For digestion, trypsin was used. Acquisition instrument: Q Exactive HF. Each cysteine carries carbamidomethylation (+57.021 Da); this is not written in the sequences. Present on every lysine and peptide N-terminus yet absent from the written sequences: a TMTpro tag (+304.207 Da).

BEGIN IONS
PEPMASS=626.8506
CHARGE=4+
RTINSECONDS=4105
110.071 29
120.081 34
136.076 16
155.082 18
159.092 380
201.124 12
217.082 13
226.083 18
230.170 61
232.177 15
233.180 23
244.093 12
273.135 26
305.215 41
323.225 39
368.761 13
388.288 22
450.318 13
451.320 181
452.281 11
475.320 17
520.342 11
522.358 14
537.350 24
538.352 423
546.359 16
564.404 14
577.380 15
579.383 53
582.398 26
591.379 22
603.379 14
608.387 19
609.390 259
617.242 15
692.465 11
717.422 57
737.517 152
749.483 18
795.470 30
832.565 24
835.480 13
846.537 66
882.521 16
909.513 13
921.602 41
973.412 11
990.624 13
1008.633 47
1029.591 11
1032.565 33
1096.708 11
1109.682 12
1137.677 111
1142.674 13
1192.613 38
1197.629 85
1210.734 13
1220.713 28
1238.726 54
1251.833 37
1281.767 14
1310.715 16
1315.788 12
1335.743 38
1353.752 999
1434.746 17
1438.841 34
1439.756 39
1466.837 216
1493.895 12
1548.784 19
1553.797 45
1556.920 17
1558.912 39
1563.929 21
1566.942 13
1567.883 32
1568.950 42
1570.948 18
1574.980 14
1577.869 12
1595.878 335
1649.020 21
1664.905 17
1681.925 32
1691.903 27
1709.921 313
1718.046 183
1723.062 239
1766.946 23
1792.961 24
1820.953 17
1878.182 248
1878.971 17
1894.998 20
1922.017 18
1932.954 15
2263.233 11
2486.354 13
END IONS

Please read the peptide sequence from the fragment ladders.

Precursor at m/z 626.8506 and 4+, hence neutral mass 2503.373 Da.

Beginning at water plus a proton (19.018), read the y ions from the C-terminus:
y1 451.320: +432.302 = K(+304.21)
y2 538.352: +87.032 = S
y3 609.390: +71.038 = A
y4 795.470: +186.080 = W
y5 909.513: +114.043 = N
Final y -> MH+: 1594.87 = a stretch that the mass alone does not identify

We read the b series from the N-terminus, starting from a proton (1.007):
b1 737.517: +736.510 = K(+304.21) with the terminal +304.21
b3 921.602: +184.085 = a gap consistent with P + S
b4 1008.633: +87.031 = S
b5 1137.677: +129.044 = E
b6 1238.726: +101.049 = T
b7 1353.752: +115.026 = D
b8 1466.837: +113.085 = L/I
b9 1595.878: +129.041 = E
b10 1709.921: +114.043 = N

What the steps support is K<gap 184.085>SETDLENWASK; they leave the rest open. I and L are not distinguished.

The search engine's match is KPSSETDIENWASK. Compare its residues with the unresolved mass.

184.085 = PS (calculated 184.085)
Whole peptide: calculated 2503.374 Da, measured 2503.373.

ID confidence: 99%
Fragment annotation:
immonium W: 159.092
internal SE: 217.082
internal EN-H2O: 226.083
internal EN: 244.093
tag ion: 305.215
y1: 451.320
y2-H2O: 520.342
y2: 538.352
y3-H2O: 591.379
y3: 609.390
internal PSSETD: 617.242
b1: 737.517
y4: 795.470
y5: 909.513
b3: 921.602
b4-H2O: 990.624
b4: 1008.633
a5: 1109.682
b5: 1137.677
a6: 1210.734
b6-H2O: 1220.713
b6: 1238.726
b7-H2O: 1335.743
b7: 1353.752
a8: 1438.841
b8: 1466.837
a9: 1567.883
b9-H2O: 1577.869
b9: 1595.878
a10: 1681.925
b10-H2O: 1691.903
b10: 1709.921
b11-NH3: 1878.971